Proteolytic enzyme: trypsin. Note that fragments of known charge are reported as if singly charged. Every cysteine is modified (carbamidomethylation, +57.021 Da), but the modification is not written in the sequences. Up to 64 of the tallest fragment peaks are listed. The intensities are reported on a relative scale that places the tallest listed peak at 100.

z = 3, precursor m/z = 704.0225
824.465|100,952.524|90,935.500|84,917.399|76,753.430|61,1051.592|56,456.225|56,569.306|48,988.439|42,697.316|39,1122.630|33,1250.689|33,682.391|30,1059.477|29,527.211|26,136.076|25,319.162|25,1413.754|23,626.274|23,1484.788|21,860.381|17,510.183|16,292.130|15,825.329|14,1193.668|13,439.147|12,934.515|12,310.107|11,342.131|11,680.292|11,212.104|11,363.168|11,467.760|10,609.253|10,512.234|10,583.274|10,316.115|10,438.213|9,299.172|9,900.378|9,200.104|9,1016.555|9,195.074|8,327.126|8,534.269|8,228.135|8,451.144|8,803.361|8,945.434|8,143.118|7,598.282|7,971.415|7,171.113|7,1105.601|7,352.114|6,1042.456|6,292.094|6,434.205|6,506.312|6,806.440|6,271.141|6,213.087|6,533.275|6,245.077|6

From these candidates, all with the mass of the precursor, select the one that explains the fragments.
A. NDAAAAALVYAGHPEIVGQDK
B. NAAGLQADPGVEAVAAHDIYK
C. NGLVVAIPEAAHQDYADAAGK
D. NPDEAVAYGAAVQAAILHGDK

The answer is D.

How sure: 99%
Peak annotations: 136.076 (Imm-Y), 143.118 (internal AV-CO), 171.113 (internal AV), 195.074 (b2-NH3), 200.104 (internal QA), 212.104 (b2), 213.087 (internal PD), 228.135 (internal VQ), 245.077 (internal DE), 271.141 (internal QAA), 292.130 (internal AYG), 299.172 (internal AVQ), 310.107 (b3-NH3), 316.115 (internal DEA), 319.162 (y3), 342.131 (internal PDE), 363.168 (internal AYGA), 438.213 (y4-H2O), 439.147 (b4-NH3), 456.225 (y4), 467.760 (y9-H2O^2), 510.183 (b5-NH3), 512.234 (internal PDEAV), 527.211 (b5), 569.306 (y5), 583.274 (internal PDEAVA), 598.282 (a6), 609.253 (b6-NH3), 626.274 (b6), 680.292 (b7-NH3), 682.391 (y6), 697.316 (b7), 753.430 (y7), 824.465 (y8), 860.381 (b8), 900.378 (b9-NH3), 917.399 (b9), 934.515 (y9-H2O), 935.500 (y9-NH3), 952.524 (y9), 971.415 (b10-NH3), 988.439 (b10), 1042.456 (b11-NH3), 1051.592 (y10), 1059.477 (b11), 1105.601 (y11-NH3), 1122.630 (y11), 1193.668 (y12), 1250.689 (y13), 1413.754 (y14), 1484.788 (y15)